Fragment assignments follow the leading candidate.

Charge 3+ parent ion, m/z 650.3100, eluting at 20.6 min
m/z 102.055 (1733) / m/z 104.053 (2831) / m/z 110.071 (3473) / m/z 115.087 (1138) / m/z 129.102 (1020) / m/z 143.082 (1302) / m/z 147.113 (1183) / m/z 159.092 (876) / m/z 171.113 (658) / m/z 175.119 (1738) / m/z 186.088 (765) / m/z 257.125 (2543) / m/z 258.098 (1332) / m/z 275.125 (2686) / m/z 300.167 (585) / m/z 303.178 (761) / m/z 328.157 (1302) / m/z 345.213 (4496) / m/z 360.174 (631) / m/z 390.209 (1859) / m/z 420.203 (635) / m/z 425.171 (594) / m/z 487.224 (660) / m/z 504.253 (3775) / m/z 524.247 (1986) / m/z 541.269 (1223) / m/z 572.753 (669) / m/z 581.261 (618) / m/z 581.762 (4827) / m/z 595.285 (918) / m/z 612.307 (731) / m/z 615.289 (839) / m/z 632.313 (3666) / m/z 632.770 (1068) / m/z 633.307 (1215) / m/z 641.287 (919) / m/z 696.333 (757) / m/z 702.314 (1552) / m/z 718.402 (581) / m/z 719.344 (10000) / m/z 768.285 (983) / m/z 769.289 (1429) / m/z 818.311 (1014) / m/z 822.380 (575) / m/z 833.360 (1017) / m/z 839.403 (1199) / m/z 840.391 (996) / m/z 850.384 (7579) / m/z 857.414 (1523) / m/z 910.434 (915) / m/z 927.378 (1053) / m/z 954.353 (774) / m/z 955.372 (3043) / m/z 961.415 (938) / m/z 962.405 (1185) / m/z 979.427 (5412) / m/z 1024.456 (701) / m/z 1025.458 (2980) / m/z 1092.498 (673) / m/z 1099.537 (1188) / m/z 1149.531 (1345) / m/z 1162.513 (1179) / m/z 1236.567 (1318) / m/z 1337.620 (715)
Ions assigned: 175.119 (y1+), 303.178 (y2+), 390.209 (y3+), 504.253 (y4+), 632.313 (y5+), 719.344 (y6+), 360.174 (y6++), 850.384 (y7+), 979.427 (y8+), 1149.531 (y10+), 1236.567 (y11+), 1337.620 (y12+), 143.082 (b2+), 257.125 (b3+), 541.269 (b7+), 612.307 (b8+), 857.414 (b11+), 1099.537 (b13+), 487.224 (y4-NH3+), 615.289 (y5-NH3+), 702.314 (y6-NH3+), 833.360 (y7-NH3+), 961.415 (y8-H2O+), 962.405 (y8-NH3+), 524.247 (b7-NH3+), 595.285 (b8-NH3+), 696.333 (b9-NH3+), 839.403 (b11-H2O+), 840.391 (b11-NH3+), 115.087 (a2+), 171.113 (int. VA), 186.088 (int. AN), 102.055 (E immonium), 104.053 (M immonium)
Suggested sequence: AANAGGVATSGLEMSQNSQR, probability 99%
Monoisotopic mass: 1947.9069 Da
Explained intensity: 61%
Cleavages seen: 15 of 19
Protein: Glutamate dehydrogenase (Amuc_2051, B2UP90)
Residues: 371-390
Species: Akkermansia muciniphila
Observed mass: 1947.908 Da
Order not shown by the fragments: A4-V7

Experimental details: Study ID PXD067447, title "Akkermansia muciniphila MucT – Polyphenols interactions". This one is from Akkermansia muciniphila ATCC BAA-835. Recorded for this sample: strain: MucT (ATCC BAA-835); material: cells; medium: basal medium; treatment: vehicle control; time: 21 h. Protein cleavage by trypsin. Acquired on Orbitrap Exploris 480 with HCD.